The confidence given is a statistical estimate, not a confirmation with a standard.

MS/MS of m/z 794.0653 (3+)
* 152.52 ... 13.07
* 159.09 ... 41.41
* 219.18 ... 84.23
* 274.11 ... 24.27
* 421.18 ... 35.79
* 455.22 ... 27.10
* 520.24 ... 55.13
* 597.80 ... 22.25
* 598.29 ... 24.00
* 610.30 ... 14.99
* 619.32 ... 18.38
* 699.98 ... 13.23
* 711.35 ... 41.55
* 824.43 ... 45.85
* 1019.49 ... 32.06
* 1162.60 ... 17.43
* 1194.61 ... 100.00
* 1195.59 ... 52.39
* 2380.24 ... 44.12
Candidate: [Carbamidomethyl]-SEFVVPDLELPSWLTTGNYR - tentative, 40% / other - tentative, 60%
Matched peaks:
520.24  b4
824.43  y7
711.35  y6
159.09  W immonium
421.18  b3
455.22  int(PDLE)
274.11  b2
597.80  y10 2+
619.32  b5
610.30  y5

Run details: Biological source: Homo sapiens. FFPE kidney sections; glomeruli laser-microdissected, heat-extracted in Tris/zwittergent, reduced (TCEP), alkylated, trypsin/LysC digested; nanoLC C18 80-min gradient, DDA on Orbitrap Exploris 480 or Q Exactive HF. The sample: material: laser-microdissected glomeruli (FFPE kidney biopsy); clinical group: C3 glomerulonephritis. The proteins were cleaved with trypsin.